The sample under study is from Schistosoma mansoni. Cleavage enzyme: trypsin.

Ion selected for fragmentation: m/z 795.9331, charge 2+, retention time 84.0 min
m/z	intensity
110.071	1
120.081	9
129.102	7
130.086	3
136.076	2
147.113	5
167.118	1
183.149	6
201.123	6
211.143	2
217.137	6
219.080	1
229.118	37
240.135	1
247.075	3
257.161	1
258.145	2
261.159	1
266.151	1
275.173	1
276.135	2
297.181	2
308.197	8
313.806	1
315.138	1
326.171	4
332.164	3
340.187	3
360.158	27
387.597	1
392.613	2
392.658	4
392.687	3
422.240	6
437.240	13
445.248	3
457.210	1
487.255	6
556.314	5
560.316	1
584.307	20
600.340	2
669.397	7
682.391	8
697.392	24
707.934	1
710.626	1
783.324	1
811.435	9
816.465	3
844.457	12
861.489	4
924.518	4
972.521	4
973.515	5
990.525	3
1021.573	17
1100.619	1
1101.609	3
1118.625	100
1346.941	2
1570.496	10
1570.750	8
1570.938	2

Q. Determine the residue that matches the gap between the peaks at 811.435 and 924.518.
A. Gap 113.083: leucine or isoleucine (L/I), residue mass 113.084.

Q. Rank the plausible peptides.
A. IDMLPPIEFIFQK (confidence 99%)

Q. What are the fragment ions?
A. {"120.081": "imm F", "129.102": "y1-18", "130.086": "y1-17", "147.113": "y1", "183.149": "int LP-28", "201.123": "a2", "211.143": "int LP", "219.080": "int DM-28", "229.118": "b2", "247.075": "int DM", "257.161": "y2-18", "258.145": "y2-17", "261.159": "int FI", "275.173": "y2", "276.135": "int FQ", "308.197": "int LPP", "332.164": "a3", "340.187": "int PIE", "360.158": "b3", "422.240": "y3", "437.240": "int PPIE", "457.210": "int DMLP", "487.255": "int PIEF", "584.307": "int PPIEF", "600.340": "int PIEFI", "682.391": "y5", "697.392": "int PPIEFI", "811.435": "y6", "924.518": "y7", "1021.573": "y8", "1100.619": "y9-18", "1118.625": "y9"}

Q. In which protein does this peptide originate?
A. Subfamily A1A unassigned peptidase (A01 family) (A0A3Q0KM05), residues 309 to 321 (not unique: other genes encoding it, 2).